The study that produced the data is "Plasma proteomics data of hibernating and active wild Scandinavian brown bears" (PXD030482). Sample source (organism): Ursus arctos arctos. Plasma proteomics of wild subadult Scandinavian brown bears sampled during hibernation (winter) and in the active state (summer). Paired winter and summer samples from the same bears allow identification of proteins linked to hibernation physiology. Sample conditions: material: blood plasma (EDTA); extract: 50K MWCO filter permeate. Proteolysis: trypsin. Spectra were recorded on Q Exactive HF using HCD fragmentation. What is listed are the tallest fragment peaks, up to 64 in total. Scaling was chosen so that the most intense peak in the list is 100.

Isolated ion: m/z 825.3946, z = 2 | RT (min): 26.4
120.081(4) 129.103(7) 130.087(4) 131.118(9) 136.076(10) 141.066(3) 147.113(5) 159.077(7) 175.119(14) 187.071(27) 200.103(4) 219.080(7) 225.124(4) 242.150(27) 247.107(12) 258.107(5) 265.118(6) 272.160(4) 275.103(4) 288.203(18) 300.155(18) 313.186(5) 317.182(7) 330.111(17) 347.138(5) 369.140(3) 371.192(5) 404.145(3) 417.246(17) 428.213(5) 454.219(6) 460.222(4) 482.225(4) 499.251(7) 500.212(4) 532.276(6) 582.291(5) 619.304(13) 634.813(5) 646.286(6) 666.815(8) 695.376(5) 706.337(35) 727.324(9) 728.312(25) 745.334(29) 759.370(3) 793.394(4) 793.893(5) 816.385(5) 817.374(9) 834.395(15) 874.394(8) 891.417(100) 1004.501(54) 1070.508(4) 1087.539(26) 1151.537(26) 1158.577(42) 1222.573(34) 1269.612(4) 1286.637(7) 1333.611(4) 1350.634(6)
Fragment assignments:
y1 +R	175.12
y2 +L	288.20
y3 +E	417.25
y4 +D	532.28
y5 +S	619.30
y6 +S	706.34
y7 +Q	834.40
y8 +G	891.42
y9 +L	1004.50
y10 +M[Oxidation]	1151.54
y11 +A	1222.57
y12 +Q	1350.63
b2 +GE	187.07
b3 +L	300.16
b4 +Q	428.21
b5 +A	499.25
b6 +M[Oxidation]	646.29
b7 +L	759.37
b8 +G	816.39
y7-NH3	817.37
y8-NH3	874.39
y10-CH4SO	1087.54
y11-CH4SO	1158.58
y12-CH4SO	1286.64
y12-NH3	1333.61
y12-H2O++	666.82
b5-NH3	482.23
b6-CH4SO	582.29
b7-CH4SO	695.38
a2	159.08
a3	272.16
p-CH4SO++	793.39
internal QA	200.10
internal AM[Oxidation]	219.08
internal LQ	242.15
internal LQA	313.19
internal QAM[Oxidation]	347.14
internal ELQ	371.19
internal LQAM[Oxidation]	460.22
p-CH4SO++ isotope	793.89
Possible peptides:
1. GELQAM[Oxidation]LGQSSDELR	99%
Modifications: oxidation on M6 | Elemental formula: C66H112N20O27S | Error: +1.2 ppm | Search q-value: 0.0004